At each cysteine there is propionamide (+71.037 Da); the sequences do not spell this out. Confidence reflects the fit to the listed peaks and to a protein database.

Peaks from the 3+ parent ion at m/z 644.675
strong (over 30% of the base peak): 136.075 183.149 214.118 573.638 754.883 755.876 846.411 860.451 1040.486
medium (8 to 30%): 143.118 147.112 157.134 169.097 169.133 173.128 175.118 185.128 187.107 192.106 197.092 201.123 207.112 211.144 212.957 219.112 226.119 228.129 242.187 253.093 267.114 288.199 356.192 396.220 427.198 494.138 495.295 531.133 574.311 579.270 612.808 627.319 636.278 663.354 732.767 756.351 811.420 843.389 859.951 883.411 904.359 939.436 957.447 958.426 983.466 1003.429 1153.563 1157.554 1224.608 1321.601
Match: no reliable match

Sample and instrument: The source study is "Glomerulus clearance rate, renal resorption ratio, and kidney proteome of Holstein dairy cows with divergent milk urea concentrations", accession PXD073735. The sample under study is from Bos taurus. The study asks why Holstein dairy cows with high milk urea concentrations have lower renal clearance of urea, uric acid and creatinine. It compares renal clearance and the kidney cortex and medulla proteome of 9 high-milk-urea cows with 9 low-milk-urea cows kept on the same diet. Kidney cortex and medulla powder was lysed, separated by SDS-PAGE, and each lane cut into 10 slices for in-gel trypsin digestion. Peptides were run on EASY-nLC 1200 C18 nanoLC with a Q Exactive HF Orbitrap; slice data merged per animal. Sample conditions: strain: German Holstein; material: kidney cortex and medulla; medium: total mixed ration, 15% crude protein. Digestion of the proteins employed trypsin. The data come from Q Exactive HF.